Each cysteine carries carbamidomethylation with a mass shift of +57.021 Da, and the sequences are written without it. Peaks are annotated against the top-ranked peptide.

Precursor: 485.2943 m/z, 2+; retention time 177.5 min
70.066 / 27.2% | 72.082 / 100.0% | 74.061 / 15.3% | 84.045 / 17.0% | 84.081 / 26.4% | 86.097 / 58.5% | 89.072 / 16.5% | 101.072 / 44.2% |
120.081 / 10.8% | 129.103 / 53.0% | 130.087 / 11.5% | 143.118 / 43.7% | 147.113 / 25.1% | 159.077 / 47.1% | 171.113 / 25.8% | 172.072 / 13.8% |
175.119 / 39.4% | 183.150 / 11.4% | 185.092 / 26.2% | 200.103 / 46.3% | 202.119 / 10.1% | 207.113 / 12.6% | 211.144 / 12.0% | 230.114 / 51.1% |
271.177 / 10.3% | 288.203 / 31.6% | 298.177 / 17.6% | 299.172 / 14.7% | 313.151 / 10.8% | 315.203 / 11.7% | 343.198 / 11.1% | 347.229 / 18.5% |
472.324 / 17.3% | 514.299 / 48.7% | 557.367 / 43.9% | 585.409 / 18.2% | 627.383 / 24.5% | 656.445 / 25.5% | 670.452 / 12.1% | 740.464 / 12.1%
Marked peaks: y1 175.119, y2 288.203, y4 514.299, y5 627.383, y6 740.464, b2 159.077, b3 230.114, b4 343.198, y2-NH3 271.177, a1 74.061, a3 202.119, a4 315.203, immonium P 70.066, immonium E-H2O 84.045, immonium L/I 86.097
Matches:
#1 TGAIIPELR (firm)
Mods: none; Elemental formula: C43H76N12O13; Error: +8.8 ppm; Backbone bonds with an ion: 6 of 8; Source protein: 5'-nucleotidase domain containing 3 (NT5DC3, A0ABI7Z662); Species: Felis catus; Precursor neutral mass: 968.574 Da; Residues the ladder does not order: T1-G2, P6-E7

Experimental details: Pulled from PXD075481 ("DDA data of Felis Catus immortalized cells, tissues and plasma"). Material from Felis catus was analysed. Sample conditions: material: brain tissue; health: healthy. Enzyme: trypsin. Precursors were fragmented using HCD; instrument: Q Exactive HF.